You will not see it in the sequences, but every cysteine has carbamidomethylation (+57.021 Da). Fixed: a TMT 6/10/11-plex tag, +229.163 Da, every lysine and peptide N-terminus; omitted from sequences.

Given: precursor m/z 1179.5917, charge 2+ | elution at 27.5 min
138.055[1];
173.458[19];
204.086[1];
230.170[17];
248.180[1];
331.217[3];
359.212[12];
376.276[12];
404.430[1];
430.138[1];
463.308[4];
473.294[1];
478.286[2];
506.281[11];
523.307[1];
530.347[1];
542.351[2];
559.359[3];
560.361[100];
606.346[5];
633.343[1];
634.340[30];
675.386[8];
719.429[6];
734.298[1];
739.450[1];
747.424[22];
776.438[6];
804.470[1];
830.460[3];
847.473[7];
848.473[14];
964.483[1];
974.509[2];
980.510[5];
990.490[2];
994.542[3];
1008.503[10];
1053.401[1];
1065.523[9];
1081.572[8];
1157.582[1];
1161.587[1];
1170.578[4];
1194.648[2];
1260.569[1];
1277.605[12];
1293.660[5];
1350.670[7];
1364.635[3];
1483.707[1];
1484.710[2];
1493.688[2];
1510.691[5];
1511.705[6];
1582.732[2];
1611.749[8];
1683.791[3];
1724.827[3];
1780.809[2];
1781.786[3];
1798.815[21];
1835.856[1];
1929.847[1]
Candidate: EFQITCGPDSFATDPSK
Probability correct: 0.99
Alternatives: -
Modifications: only the fixed ones
Chemical formula: C98[13C]8H162N22[15N]2O34S
Precursor mass error: +3.1 ppm
Bond coverage: 15 of 16
Organism: Homo sapiens
Measured neutral mass: 2357.169 Da
Interpreted peaks: {"230.170": "intact tag", "331.217": "a1+", "359.212": "b1+", "376.276": "y1+", "430.138": "internal-CGPD", "463.308": "y2+", "478.286": "a2+", "506.281": "b2+", "542.351": "y3-H2O+", "560.361": "y3+", "606.346": "a3+", "634.340": "b3+", "675.386": "y4+", "719.429": "a4+", "747.424": "b4+", "776.438": "y5+", "830.460": "b5-H2O+", "847.473": "y6+", "848.473": "b5+", "980.510": "a6+", "990.490": "b6-H2O+", "994.542": "y7+", "1008.503": "b6+", "1065.523": "b7+", "1081.572": "y8+", "1170.578": "parent-H2O++", "1260.569": "b9-NH3+", "1277.605": "b9+", "1293.660": "y10+", "1350.670": "y11+", "1364.635": "b10+", "1483.707": "a11+", "1484.710": "a11+ isotope", "1493.688": "b11-H2O+", "1510.691": "y12+", "1511.705": "b11+", "1582.732": "b12+", "1611.749": "y13+", "1683.791": "b13+", "1724.827": "y14+", "1780.809": "b14-H2O+", "1781.786": "b14-NH3+", "1798.815": "b14+", "1835.856": "y15-NH3+"}

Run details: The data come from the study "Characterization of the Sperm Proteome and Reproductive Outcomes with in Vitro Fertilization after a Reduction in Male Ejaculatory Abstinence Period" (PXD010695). The sample comes from Homo sapiens. Protease: trypsin. Tandem mass spectra were obtained on Orbitrap Fusion by means of HCD fragmentation.